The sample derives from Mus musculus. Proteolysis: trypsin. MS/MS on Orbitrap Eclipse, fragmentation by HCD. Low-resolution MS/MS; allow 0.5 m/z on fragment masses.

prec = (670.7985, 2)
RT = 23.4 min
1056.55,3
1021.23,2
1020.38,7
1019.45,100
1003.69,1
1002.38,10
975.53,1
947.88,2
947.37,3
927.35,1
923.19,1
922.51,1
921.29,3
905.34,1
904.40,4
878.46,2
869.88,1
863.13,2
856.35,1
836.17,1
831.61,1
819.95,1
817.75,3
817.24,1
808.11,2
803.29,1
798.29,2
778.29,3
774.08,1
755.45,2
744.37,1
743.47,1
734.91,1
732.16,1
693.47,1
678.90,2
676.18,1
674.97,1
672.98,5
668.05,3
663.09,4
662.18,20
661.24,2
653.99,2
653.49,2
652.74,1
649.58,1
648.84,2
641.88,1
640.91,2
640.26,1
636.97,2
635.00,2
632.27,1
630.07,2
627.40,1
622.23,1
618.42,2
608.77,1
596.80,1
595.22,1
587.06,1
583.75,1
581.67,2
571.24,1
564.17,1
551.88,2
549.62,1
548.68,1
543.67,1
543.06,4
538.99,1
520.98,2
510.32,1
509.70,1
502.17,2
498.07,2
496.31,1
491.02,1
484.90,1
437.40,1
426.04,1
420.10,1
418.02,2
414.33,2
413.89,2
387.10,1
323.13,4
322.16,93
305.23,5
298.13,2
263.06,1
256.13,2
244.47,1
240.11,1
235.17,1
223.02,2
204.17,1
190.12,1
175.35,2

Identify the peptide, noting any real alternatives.
RQEEETMDFR
Probability: 99%

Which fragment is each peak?
305.23	y2-NH3
322.16	y2
904.40	b7
905.34	b7 13C
1002.38	b8-NH3
1019.45	b8
1020.38	b8 13C
1056.55	y8

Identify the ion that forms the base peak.
The ion b8 accounts for m/z 1019.45: the first 8 residues (RQEEETMD), charge 1+.

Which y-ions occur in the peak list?
y2 and y8.

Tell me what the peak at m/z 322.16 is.
It is y2 at m/z 322.16: the last 2 residues (FR), charge 1+.

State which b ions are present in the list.
b7 and b8.